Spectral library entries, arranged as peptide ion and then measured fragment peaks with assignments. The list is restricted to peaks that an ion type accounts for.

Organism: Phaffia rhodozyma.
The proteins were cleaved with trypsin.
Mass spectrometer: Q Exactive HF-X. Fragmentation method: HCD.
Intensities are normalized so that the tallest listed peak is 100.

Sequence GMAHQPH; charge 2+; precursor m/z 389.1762
- mass=156.077;height=100 <y1>
- mass=110.071;height=91 <imm. H>
- mass=161.074;height=85 <a2>
- mass=253.129;height=84 <y2>
- mass=259.627;height=79 <y4++>
- mass=337.161;height=71 <int. AHQ>
- mass=189.069;height=61 <b2>
- mass=295.145;height=56 <y5++>
- mass=235.119;height=41 <y2-H2O>
- mass=364.161;height=41 <y3-NH3>
- mass=589.283;height=32 <y5>
- mass=363.177;height=31 <y3-H2O>
- mass=360.666;height=19 <y6++>
- mass=518.247;height=19 <y4>
- mass=381.187;height=16 <y3>
- mass=525.224;height=16 <b5>
- mass=397.166;height=10 <b4>
- mass=369.169;height=10 <a4>
Posterior probability: 0.99

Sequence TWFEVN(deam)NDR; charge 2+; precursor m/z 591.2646
- mass=894.394;height=100 <y7>
- mass=260.139;height=83 <a2>
- mass=288.134;height=50 <b2>
- mass=175.119;height=33 <y1>
- mass=747.326;height=32 <y6>
- mass=120.081;height=26 <imm. F>
- mass=618.284;height=23 <y5>
- mass=404.191;height=16 <y3>
- mass=159.092;height=13 <imm. W>
- mass=519.217;height=12 <y4>
- mass=290.146;height=10 <y2>
Posterior probability: 0.95